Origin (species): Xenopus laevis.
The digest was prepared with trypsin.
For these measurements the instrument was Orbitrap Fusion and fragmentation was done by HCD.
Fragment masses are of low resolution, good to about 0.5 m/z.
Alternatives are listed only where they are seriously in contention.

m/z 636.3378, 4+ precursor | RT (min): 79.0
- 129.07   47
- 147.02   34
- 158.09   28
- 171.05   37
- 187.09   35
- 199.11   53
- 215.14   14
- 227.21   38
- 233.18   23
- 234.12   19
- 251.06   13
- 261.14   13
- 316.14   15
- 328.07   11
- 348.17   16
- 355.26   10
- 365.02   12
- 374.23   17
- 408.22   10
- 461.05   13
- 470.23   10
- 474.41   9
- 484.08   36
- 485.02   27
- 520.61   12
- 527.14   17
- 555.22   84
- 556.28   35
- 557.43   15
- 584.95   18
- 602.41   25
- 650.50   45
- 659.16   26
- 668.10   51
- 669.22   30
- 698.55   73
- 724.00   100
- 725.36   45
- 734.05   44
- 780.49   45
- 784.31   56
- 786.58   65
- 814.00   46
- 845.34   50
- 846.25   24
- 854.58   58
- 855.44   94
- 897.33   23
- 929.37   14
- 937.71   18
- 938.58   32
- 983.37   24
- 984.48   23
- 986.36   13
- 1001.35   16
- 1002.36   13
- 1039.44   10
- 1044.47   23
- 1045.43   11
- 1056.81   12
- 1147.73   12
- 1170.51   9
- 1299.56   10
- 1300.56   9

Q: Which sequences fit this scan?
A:
* RVVEALGEELFMEAHKEILNSK	near certain

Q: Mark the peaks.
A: 129.07 a1 or y1-H2O, 147.02 y1, 348.17 y3, 355.26 b3, 461.05 y4, 484.08 b4, 520.61 y13+++ or y9++, 555.22 b5, 556.28 b5 M+1, 584.95 y10++, 650.50 y11++, 668.10 b6, 724.00 y12++, 725.36 b7, 780.49 y13++, 845.34 y14++, 854.58 b8, 937.71 y16++, 983.37 b9, 1039.44 y9, 1299.56 y11, 1300.56 y11 M+1

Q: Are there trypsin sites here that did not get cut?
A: Number missed: 2, directly after R1 and K16.

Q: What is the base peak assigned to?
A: At m/z 724.00 the ion is y12++, which denotes the last 12 residues (FMEAHKEILNSK), charge 2+.